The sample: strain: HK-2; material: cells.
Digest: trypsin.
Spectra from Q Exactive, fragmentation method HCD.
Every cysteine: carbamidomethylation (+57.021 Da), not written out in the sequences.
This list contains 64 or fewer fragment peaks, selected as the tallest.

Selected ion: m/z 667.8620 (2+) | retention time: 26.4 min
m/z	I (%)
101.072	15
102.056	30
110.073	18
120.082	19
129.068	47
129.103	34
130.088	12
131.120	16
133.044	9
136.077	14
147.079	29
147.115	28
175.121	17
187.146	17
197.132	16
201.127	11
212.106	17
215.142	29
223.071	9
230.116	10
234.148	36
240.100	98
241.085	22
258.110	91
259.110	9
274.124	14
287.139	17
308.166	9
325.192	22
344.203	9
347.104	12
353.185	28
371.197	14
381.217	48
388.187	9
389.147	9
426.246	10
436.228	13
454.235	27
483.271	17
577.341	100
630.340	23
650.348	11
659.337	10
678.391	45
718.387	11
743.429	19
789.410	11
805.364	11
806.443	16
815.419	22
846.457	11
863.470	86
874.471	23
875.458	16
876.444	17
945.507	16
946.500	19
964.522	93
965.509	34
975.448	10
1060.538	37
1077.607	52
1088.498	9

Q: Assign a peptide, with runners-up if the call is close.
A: EQLTGQTPVFSK
Conf.: very strong, 99%

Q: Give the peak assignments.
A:
- y5, 577.34
- b2-18, 240.10
- y9, 964.52
- b2, 258.11
- y8, 863.47
- y10, 1077.61
- y3, 381.22
- y6, 678.39
- y2, 234.15
- y1-18, 129.10
- a1, 102.06
- LT internal, 215.14
- b3-18, 353.19
- y1, 147.12
- b4-18, 454.24
- b2-17, 241.09
- immonium F, 120.08
- LT-28 internal, 187.15
- TGQ internal, 287.14
- PV internal, 197.13
- y7, 806.44
- immonium Q, 101.07
- b3, 371.20
- y1-17, 130.09
- a2, 230.12
- PVF internal, 344.20
- TGQT internal, 388.19

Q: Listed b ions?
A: b2 and b3.